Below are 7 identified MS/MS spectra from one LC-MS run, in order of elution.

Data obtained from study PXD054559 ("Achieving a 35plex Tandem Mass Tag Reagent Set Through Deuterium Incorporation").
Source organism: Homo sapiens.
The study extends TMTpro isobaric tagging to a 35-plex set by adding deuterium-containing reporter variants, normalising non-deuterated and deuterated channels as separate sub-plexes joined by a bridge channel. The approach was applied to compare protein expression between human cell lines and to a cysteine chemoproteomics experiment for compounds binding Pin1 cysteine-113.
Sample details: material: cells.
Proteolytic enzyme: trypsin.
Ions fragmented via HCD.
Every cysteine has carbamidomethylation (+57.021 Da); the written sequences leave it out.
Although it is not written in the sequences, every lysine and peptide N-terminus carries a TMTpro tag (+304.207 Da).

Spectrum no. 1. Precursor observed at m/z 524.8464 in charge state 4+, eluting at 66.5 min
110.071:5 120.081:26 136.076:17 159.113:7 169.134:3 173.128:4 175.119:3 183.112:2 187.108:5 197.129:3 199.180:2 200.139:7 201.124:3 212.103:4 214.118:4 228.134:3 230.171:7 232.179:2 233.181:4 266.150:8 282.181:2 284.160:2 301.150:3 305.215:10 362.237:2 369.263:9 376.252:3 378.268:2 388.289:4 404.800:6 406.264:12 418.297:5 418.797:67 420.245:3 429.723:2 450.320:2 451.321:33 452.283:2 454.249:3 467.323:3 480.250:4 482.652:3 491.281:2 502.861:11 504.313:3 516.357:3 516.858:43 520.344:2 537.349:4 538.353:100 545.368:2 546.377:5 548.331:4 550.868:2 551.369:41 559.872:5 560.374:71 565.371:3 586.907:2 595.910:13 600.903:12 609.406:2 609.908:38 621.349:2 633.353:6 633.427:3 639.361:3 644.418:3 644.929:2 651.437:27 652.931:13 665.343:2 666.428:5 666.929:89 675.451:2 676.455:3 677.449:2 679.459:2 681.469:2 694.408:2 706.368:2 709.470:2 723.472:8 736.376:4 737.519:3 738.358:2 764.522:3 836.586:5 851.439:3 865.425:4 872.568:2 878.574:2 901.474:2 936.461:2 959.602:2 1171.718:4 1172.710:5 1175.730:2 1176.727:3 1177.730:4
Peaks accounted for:
- 451.321: y(1) +K
- 538.353: y(2) +S
- 651.437: y(3) +L
- 764.522: y(4) +L
- 737.519: b(1) +K
- 369.263: b(1) 2+
- 836.586: b(2) +V
- 418.797: b(2) 2+
- 467.323: b(3) 2+ +P
- 516.858: b(4) 2+ +V
- 560.374: b(5) 2+ +S
- 609.908: b(6) 2+ +V
- 666.929: b(7) 2+ +N
- 723.472: b(8) 2+ +L
- 633.427: y(3)-H2O
- 551.369: b(5)-H2O 2+
- 600.903: b(6)-H2O 2+
- 520.344: p-H2O 4+
- 159.113: VS-CO internal
- 169.134: VP-CO internal
- 173.128: LS-CO internal
- 183.112: LS-H2O internal
- 187.108: VS internal
- 197.129: VP internal
- 200.139: NL-CO internal
- 201.124: LS internal
- 214.118: VN internal
- 228.134: NL internal
- 266.150: PVS-H2O internal
- 284.160: PVS internal
- 301.150: SVN internal
- 305.215: whole tag
Sequence: KVPVSVNLLSK (high, 99%)
Species: Homo sapiens; Residues the ladder does not order: none

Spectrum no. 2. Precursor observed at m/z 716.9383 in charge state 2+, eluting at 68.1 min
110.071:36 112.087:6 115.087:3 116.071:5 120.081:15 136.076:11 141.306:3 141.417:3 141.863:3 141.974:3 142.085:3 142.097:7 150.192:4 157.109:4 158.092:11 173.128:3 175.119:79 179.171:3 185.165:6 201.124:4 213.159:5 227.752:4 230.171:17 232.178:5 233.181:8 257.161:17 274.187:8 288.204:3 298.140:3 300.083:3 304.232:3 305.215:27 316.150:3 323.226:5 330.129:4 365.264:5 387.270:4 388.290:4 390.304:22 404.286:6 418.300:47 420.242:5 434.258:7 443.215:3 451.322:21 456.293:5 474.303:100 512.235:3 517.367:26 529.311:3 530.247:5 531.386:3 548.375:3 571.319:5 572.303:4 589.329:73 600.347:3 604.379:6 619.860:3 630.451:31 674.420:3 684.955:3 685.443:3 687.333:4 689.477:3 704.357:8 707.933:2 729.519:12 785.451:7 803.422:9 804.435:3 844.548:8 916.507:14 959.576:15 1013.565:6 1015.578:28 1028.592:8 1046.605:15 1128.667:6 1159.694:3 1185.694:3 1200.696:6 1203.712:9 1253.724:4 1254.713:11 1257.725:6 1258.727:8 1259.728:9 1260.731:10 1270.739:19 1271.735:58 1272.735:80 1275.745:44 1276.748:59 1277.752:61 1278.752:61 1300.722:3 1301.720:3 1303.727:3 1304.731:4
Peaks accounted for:
- 175.119: y(1) +R
- 274.187: y(2) +V
- 387.270: y(3) +I
- 474.303: y(4) +S
- 589.329: y(5) +D
- 704.357: y(6) +D
- 803.422: y(7) +V
- 916.507: y(8) +L
- 1015.578: y(9) +V
- 418.300: b(1) +I
- 517.367: b(2) +V
- 630.451: b(3) +L
- 729.519: b(4) +V
- 844.548: b(5) +D
- 959.576: b(6) +D
- 1046.605: b(7) +S
- 1159.694: b(8) +I
- 157.109: y(1)-H2O
- 158.092: y(1)-NH3
- 257.161: y(2)-NH3
- 456.293: y(4)-H2O
- 571.319: y(5)-H2O
- 572.303: y(5)-NH3
- 687.333: y(6)-NH3
- 1028.592: b(7)-H2O
- 390.304: a(1)
- 707.933: p-H2O 2+
- 173.128: SI-CO internal
- 185.165: VL-CO internal
- 201.124: SI internal
- 213.159: VL internal
- 298.140: DSI-H2O internal
- 316.150: DSI internal
- 330.129: VDD internal
- 443.215: LVDD internal
- 112.087: imm. R-NH3
- 305.215: whole tag
Sequence: IVLVDDSIVR (high, 99%)
Species: Homo sapiens; Residues the ladder does not order: none

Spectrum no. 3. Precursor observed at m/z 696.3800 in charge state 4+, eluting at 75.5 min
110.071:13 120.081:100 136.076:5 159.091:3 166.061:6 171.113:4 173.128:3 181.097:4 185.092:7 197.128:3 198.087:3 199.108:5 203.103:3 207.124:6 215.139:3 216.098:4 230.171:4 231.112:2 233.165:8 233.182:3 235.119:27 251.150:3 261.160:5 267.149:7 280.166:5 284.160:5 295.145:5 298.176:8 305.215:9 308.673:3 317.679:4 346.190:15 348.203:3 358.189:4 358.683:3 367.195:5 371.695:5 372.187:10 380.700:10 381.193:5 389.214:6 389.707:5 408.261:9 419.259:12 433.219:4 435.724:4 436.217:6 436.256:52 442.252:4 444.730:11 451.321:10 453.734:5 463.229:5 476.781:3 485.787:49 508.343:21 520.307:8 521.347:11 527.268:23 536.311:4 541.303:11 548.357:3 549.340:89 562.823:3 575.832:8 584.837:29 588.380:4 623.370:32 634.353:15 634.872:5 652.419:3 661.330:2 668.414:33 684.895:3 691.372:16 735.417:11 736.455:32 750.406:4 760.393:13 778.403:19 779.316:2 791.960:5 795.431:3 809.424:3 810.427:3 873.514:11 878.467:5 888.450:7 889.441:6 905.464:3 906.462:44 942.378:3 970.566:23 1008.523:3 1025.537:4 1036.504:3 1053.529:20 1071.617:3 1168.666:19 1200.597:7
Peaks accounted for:
- 451.321: y(1) +K
- 508.343: y(2) +G
- 623.370: y(3) +D
- 736.455: y(4) +L
- 873.514: y(5) +H
- 970.566: y(6) +P
- 485.787: y(6) 2+
- 1071.617: y(7) +T
- 536.311: y(7) 2+
- 1168.666: y(8) +P
- 584.837: y(8) 2+
- 684.895: y(10) 2+ +TV
- 735.417: y(11) 2+ +T
- 791.960: y(12) 2+ +I
- 419.259: b(1) +N
- 520.307: b(2) +T
- 634.353: b(3) +N
- 691.372: b(4) +G
- 778.403: b(5) +S
- 906.462: b(6) +Q
- 1053.529: b(7) +F
- 1200.597: b(8) +F
- 476.781: y(6)-H2O 2+
- 575.832: y(8)-H2O 2+
- 760.393: b(5)-H2O
- 888.450: b(6)-H2O
- 889.441: b(6)-NH3
- 1036.504: b(7)-NH3
- 750.406: a(5)
- 878.467: a(6)
- 1025.537: a(7)
- 171.113: PT-CO internal
- 181.097: PT-H2O internal
- 185.092: TT-H2O internal
- 197.128: VP internal
- 198.087: TN-H2O internal
- 199.108: PT internal
- 203.103: TT internal
- 207.124: PH-CO internal
- 215.139: IT internal
- 216.098: TN internal
- 233.165: FI-CO internal
- 235.119: PH internal
- 251.150: HL internal
- 261.160: FI internal
- 267.149: FF-CO internal
- 280.166: TVP-H2O internal
- 295.145: FF internal
- 298.176: TVP internal
- 348.203: PHL internal
- 433.219: PTPH internal
- 463.229: PHLD internal
- 661.330: PTPHLD internal
- 110.071: imm. H
- 120.081: imm. F
- 305.215: whole tag
Sequence: NTNGSQFFITTVPTPHLDGK (high, 99%)
Species: Homo sapiens; Residues the ladder does not order: T11-V12

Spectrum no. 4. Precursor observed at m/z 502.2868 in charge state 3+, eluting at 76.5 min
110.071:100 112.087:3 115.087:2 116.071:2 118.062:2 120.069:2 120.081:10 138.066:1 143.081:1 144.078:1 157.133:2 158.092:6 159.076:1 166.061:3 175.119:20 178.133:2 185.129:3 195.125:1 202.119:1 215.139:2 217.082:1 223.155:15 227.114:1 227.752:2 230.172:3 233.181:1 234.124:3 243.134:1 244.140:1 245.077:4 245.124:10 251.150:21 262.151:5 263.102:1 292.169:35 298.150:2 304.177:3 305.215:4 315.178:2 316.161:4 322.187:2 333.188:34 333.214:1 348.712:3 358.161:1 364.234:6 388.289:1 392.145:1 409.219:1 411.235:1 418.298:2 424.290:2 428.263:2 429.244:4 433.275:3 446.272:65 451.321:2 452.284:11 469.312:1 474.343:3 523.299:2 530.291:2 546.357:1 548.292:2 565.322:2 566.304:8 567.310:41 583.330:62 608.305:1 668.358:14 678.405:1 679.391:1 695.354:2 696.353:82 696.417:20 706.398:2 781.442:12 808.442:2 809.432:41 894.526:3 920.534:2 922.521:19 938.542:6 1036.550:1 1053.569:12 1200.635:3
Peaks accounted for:
- 175.119: y(1) +R
- 262.151: y(2) +S
- 333.188: y(3) +A
- 446.272: y(4) +L
- 583.330: y(5) +H
- 292.169: y(5) 2+
- 696.417: y(6) +L
- 348.712: y(6) 2+
- 938.542: y(8) +EL
- 1053.569: y(9) +D
- 452.284: b(1) +F
- 567.310: b(2) +D
- 696.353: b(3) +E
- 809.432: b(4) +L
- 922.521: b(5) +L
- 530.291: b(6) 2+ +H
- 158.092: y(1)-NH3
- 244.140: y(2)-H2O
- 245.124: y(2)-NH3
- 315.178: y(3)-H2O
- 316.161: y(3)-NH3
- 428.263: y(4)-H2O
- 429.244: y(4)-NH3
- 565.322: y(5)-H2O
- 566.304: y(5)-NH3
- 678.405: y(6)-H2O
- 679.391: y(6)-NH3
- 920.534: y(8)-H2O
- 1036.550: y(9)-NH3
- 424.290: a(1)
- 668.358: a(3)
- 781.442: a(4)
- 894.526: a(5)
- 157.133: LA-CO internal
- 159.076: AS internal
- 185.129: LA internal
- 215.139: EL-CO internal
- 217.082: DE-CO internal
- 223.155: LH-CO internal
- 243.134: EL internal
- 245.077: DE internal
- 251.150: LH internal
- 322.187: HLA internal
- 358.161: DEL internal
- 364.234: LLH internal
- 409.219: HLAS internal
- 110.071: imm. H
- 112.087: imm. R-NH3
- 120.081: imm. F
- 305.215: whole tag
Sequence: FDELLHLASR (high, 99%)
Species: Homo sapiens; Residues the ladder does not order: none

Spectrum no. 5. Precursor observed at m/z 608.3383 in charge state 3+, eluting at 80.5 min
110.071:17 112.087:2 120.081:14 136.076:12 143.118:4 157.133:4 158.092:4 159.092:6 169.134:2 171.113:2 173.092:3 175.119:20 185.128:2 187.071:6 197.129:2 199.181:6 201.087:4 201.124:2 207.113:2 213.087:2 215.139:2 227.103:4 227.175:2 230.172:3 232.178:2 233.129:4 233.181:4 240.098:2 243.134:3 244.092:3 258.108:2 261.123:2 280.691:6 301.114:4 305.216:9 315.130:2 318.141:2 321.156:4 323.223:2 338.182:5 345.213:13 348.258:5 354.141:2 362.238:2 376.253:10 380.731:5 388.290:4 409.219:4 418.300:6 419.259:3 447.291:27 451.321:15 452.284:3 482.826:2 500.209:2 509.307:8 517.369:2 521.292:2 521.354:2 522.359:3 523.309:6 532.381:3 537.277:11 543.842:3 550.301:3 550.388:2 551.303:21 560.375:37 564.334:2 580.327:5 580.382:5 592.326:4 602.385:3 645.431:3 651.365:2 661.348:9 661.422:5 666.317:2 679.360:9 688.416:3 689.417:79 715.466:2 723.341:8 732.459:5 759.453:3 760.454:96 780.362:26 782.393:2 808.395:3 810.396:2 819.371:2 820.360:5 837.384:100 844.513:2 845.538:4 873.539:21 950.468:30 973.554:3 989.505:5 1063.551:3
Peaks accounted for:
- 175.119: y(1) +R
- 338.182: y(2) +Y
- 409.219: y(3) +A
- 537.277: y(4) +Q
- 666.317: y(5) +E
- 723.341: y(6) +G
- 780.362: y(7) +G
- 837.384: y(8) +G
- 950.468: y(9) +L
- 1063.551: y(10) +L
- 376.253: b(1) +A
- 447.291: b(2) +A
- 560.375: b(3) +L
- 689.417: b(4) +E
- 760.454: b(5) +A
- 873.539: b(6) +L
- 158.092: y(1)-NH3
- 321.156: y(2)-NH3
- 819.371: y(8)-H2O
- 820.360: y(8)-NH3
- 348.258: a(1)
- 532.381: a(3)
- 661.422: a(4)
- 732.459: a(5)
- 845.538: a(6)
- 143.118: LG-CO internal
- 157.133: AL-CO internal
- 171.113: LG internal
- 173.092: EA-CO internal
- 185.128: AL internal
- 187.071: GE internal
- 199.181: LL-CO internal
- 201.087: EA internal
- 215.139: LE-CO internal
- 227.175: LL internal
- 240.098: EQ-H2O internal
- 243.134: LE internal
- 244.092: GGE internal
- 258.108: EQ internal
- 301.114: GGGE internal
- 315.130: GEQ internal
- 112.087: imm. R-NH3
- 136.076: imm. Y
- 305.216: whole tag
Sequence: AALEALLGGGEQAYR (high, 99%)
Species: Homo sapiens; Residues the ladder does not order: none

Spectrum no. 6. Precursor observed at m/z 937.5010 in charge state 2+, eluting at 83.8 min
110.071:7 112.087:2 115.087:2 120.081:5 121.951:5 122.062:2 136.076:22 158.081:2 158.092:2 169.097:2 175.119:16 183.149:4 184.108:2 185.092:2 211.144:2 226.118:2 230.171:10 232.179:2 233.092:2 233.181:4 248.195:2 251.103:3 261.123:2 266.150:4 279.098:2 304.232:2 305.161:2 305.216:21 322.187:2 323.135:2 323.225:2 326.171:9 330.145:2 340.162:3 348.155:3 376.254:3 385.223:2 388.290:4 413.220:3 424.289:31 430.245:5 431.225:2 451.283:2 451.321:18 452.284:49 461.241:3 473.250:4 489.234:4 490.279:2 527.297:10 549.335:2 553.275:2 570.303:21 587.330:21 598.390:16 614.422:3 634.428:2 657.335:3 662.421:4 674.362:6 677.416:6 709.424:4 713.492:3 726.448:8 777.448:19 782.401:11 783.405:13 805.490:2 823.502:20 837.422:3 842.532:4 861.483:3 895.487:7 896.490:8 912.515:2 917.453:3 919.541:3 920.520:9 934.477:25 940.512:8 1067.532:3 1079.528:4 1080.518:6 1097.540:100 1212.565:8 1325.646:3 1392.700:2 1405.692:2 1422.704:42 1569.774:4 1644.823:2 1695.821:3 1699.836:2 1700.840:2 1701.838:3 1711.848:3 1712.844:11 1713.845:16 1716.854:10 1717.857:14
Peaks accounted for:
- 175.119: y(1) +R
- 322.187: y(2) +F
- 490.279: y(4) +PA
- 587.330: y(5) +P
- 674.362: y(6) +S
- 837.422: y(7) +Y
- 934.477: y(8) +P
- 1097.540: y(9) +Y
- 1212.565: y(10) +D
- 1325.646: y(11) +I
- 1422.704: y(12) +P
- 452.284: b(1) +F
- 549.335: b(2) +P
- 662.421: b(3) +I
- 777.448: b(4) +D
- 940.512: b(5) +Y
- 158.092: y(1)-NH3
- 305.161: y(2)-NH3
- 473.250: y(4)-NH3
- 570.303: y(5)-NH3
- 657.335: y(6)-NH3
- 917.453: y(8)-NH3
- 1079.528: y(9)-H2O
- 1080.518: y(9)-NH3
- 1405.692: y(12)-NH3
- 424.289: a(1)
- 634.428: a(3)
- 912.515: a(5)
- 169.097: PA internal
- 183.149: PI-CO internal
- 185.092: SP internal
- 211.144: PI internal
- 233.092: YS-H2O internal
- 251.103: YS internal
- 261.123: YP internal
- 266.150: PPA internal
- 279.098: DY internal
- 326.171: PID internal
- 330.145: PYS-H2O internal
- 348.155: PYS internal
- 413.220: PPAF internal
- 489.234: PIDY internal
- 112.087: imm. R-NH3
- 120.081: imm. F
- 136.076: imm. Y
- 305.216: whole tag
Sequence: FPIDYPYSPPAFR (fairly high, 90%)
Species: Homo sapiens; Residues the ladder does not order: P10-A11

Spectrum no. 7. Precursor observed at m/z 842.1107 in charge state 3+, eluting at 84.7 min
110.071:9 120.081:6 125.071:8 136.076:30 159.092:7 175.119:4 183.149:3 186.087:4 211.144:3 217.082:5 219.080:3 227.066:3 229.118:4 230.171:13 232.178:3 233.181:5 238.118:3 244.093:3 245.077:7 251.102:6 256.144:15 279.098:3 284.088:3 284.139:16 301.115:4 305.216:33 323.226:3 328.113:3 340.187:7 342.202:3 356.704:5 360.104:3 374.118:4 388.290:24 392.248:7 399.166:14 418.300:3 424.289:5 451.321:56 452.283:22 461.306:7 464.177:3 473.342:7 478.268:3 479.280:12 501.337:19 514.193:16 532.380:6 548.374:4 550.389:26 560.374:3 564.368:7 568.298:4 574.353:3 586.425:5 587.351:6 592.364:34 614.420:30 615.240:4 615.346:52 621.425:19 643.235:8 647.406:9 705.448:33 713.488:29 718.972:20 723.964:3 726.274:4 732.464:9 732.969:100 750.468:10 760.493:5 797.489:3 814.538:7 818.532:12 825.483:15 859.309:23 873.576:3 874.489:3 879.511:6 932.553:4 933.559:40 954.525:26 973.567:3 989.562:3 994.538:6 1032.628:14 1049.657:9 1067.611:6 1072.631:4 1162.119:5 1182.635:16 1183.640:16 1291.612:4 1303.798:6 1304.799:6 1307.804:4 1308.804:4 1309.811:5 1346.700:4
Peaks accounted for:
- 451.321: y(1) +K
- 550.389: y(2) +V
- 621.425: y(3) +A
- 750.468: y(4) +E
- 879.511: y(5) +E
- 994.538: y(6) +D
- 452.283: b(1) +F
- 615.346: b(2) +Y
- 825.483: b(4) +PL
- 954.525: b(5) +E
- 1067.611: b(6) +I
- 1182.635: b(7) +D
- 532.380: y(2)-H2O
- 732.464: y(4)-H2O
- 424.289: a(1)
- 587.351: a(2)
- 797.489: a(4)
- 301.115: GQD internal
- 340.187: PLE internal
- 374.118: DEE internal
- 464.177: DYGQ internal
- 568.298: PLEID internal
- 120.081: imm. F
- 136.076: imm. Y
- 305.216: whole tag
- 1183.640: b(7) 13C
Sequence: FYPLEIDYGQDEEAVK (high, 99%)
Species: Homo sapiens; Residues the ladder does not order: P3-L4, Y8-Q10